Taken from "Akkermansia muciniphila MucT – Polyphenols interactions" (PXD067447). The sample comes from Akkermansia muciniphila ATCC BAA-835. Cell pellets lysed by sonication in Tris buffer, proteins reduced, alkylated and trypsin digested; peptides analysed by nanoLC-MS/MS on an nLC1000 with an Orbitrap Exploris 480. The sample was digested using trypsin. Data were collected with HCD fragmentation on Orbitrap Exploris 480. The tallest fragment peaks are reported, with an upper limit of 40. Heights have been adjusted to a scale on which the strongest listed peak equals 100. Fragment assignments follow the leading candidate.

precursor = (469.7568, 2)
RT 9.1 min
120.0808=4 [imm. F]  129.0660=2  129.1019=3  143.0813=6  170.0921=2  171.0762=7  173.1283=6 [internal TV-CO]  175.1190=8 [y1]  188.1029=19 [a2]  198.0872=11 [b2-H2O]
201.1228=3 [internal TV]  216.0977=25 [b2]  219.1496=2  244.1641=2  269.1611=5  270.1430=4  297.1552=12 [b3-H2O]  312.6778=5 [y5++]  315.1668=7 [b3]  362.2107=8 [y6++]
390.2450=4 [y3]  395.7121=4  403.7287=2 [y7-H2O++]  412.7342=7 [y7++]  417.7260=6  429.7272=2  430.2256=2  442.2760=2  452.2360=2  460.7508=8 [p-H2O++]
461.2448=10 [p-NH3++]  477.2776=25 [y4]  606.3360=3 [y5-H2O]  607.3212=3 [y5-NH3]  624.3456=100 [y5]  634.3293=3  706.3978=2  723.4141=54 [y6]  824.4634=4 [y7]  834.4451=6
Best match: NTVFSSKR
Conf.: firm
Modifications: none
Formula: C40H67N13O13
Matched intensity: 84%
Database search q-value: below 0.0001
From protein: Chaperone protein DnaK (dnaK, B2UKV6)
Protein positions: 64-71
Protein's organism: Akkermansia muciniphila
Neutral mass: 937.499 Da